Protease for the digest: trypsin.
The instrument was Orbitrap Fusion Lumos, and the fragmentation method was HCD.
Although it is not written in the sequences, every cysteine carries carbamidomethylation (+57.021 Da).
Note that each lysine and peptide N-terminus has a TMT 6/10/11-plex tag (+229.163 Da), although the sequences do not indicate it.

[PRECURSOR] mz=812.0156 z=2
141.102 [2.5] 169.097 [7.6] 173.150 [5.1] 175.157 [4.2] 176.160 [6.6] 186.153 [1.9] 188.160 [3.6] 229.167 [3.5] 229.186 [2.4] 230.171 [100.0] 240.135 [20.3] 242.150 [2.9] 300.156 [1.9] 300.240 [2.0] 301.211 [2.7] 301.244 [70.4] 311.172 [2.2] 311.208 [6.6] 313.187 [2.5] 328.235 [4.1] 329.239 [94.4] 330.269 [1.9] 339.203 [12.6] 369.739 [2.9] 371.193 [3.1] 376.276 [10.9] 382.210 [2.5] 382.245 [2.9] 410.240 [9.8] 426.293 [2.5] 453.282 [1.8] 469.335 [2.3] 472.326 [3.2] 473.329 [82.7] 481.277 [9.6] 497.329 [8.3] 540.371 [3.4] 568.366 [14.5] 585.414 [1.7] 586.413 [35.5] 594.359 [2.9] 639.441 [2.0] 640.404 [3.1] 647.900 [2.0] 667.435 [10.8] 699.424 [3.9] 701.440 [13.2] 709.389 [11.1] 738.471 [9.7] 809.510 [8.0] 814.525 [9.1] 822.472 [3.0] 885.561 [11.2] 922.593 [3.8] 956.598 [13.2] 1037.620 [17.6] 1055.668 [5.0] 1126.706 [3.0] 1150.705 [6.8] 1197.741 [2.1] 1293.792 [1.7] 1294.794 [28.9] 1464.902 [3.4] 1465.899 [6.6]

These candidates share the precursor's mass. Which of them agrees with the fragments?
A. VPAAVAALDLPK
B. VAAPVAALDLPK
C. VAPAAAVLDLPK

A, VPAAVAALDLPK. Matched b and y fragment ions: 22 for A, 18 for B and 16 for C.

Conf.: near certain
Fragment assignments:
376.276	y1
473.329	y2
586.413	y3
701.440	y4
814.525	y5
885.561	y6
956.598	y7
1055.668	y8
1126.706	y9
1197.741	y10
1294.794	y11
647.900	y11 2+
329.239	b1
426.293	b2
497.329	b3
568.366	b4
667.435	b5
738.471	b6
809.510	b7
922.593	b8
1037.620	b9
1150.705	b10
301.244	a1
469.335	a3
540.371	a4
639.441	a5
141.102	internal-PA-CO
169.097	internal-PA
240.135	internal-PAA
242.150	internal-AAV
300.156	internal-ALD
313.187	internal-AAVA
339.203	internal-PAAV
371.193	internal-AALD
410.240	internal-PAAVA
481.277	internal-PAAVAA
230.171	intact tag